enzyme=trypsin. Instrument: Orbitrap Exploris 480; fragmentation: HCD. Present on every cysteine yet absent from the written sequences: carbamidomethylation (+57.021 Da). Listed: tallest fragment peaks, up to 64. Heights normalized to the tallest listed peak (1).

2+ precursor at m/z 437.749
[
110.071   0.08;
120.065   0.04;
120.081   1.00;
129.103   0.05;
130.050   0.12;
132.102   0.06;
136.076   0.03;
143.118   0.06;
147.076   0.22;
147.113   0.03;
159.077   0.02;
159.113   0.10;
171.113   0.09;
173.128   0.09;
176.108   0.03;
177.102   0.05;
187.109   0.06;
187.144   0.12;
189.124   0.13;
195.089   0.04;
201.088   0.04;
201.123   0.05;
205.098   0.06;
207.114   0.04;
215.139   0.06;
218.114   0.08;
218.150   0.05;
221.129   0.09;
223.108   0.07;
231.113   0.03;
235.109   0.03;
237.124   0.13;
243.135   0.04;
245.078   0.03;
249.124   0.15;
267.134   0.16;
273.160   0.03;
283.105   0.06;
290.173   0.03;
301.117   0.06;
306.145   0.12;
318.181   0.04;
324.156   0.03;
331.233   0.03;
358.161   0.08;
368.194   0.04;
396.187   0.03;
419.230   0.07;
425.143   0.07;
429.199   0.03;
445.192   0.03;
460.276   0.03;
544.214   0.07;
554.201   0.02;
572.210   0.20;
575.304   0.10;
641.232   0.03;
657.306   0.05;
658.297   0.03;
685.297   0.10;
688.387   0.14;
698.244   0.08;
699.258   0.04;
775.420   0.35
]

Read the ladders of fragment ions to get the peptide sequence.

The neutral mass calculated from the precursor m/z 437.749 and charge 2+ is 873.483 Da.

y ladder as read from the C-terminus, with water plus a proton (19.018) as the base:
y1 147.113: +128.095 = K
y2 218.150: +71.037 = A
y3 331.233: +113.083 = L/I
y4 460.276: +129.043 = E
y5 575.304: +115.028 = D
y6 688.387: +113.083 = L/I
y7 775.420: +87.033 = S
Gap from the last y ion to MH+: 99.07 = V

Match: VSLDELAK, calculated mass 873.481 Da. The ladders do not distinguish L from I.

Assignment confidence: 99%
Ion assignments:
147.113  y(1) +K
218.150  y(2) +A
331.233  y(3) +L
460.276  y(4) +E
575.304  y(5) +D
688.387  y(6) +L
775.420  y(7) +S
187.109  b(2) +VS
129.103  y(1)-H2O
201.123  y(2)-NH3
159.113  a(2)